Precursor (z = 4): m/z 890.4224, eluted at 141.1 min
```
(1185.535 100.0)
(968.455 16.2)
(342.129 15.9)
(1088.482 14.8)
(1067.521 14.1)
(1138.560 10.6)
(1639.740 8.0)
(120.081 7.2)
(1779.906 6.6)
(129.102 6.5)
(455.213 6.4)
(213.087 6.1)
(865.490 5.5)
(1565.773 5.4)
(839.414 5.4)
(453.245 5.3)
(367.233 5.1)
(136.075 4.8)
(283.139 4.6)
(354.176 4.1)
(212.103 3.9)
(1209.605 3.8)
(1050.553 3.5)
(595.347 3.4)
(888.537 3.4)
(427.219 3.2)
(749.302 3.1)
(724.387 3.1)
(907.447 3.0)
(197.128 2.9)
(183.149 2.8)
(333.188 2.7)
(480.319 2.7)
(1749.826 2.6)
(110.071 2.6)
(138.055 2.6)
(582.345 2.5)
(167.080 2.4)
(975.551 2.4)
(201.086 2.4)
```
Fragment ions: b2 = 197.128, int. AE = 201.086, int. PN = 212.103, int. PD = 213.087, int. PNA = 283.139, y3 = 333.188, int. PDE = 342.129, int. PNAA = 354.176, b4 = 367.233, int. PNAAV = 453.245, int. PDEI = 455.213, b5 = 480.319, b6 = 595.347, b7 = 724.387, y7 = 749.302, b8 = 839.414, b9 = 968.455, b10 = 1067.521, y10 = 1088.482, b11 = 1138.560, y11 = 1185.535, b12 = 1209.605, y15 = 1639.740, b17 = 1749.826
Possible sequences: {"[Delta:H(2)C(2)]-LGLGIDEDEVAAEEPNAAVPDEIPPLEGDEDASR": "40%"}
Observed mass: 3557.660 Da

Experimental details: The specimen is from Homo sapiens. Recorded for this sample: strain: LN308 glioblastoma cell line; material: conditioned medium (secretome); medium: serum-free DMEM; extract: ethanol-precipitated proteins, tryptic digest. The protease used was trypsin. Acquired on Q Exactive.